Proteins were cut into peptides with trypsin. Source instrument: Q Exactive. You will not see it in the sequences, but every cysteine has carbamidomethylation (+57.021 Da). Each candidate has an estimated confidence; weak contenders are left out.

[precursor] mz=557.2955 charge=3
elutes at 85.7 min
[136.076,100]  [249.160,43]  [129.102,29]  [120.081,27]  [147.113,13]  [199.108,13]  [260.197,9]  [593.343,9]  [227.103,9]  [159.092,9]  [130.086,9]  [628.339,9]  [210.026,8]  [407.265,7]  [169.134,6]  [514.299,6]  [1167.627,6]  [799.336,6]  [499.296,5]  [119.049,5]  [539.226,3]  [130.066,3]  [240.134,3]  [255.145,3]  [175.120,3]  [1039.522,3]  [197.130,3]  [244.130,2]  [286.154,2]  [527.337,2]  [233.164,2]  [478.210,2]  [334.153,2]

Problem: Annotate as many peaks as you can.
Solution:
ion	m/z
imm Y	136.076
a2	249.160
y1-H2O	129.102
imm F	120.081
y1	147.113
internal PE-CO	199.108
y2	260.197
y4	593.343
internal PE	227.103
imm W	159.092
y1-NH3	130.086
y3	407.265
y9	1167.627
y8	1039.522
internal KD	244.130
internal VW	286.154
internal WF	334.153

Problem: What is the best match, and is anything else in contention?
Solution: YLPEKDTMVWFIK 99%

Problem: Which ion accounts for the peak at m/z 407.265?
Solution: At m/z 407.265 the ion is y3, which denotes the last 3 residues (FIK), charge 1+.

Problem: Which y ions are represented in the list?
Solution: y1, y2, y3, y4, y8 and y9.

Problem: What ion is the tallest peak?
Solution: m/z 136.076: imm Y, the immonium ion of tyrosine.

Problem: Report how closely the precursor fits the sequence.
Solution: The theoretical value, m/z 557.2935, yields a relative error of +3.7 ppm.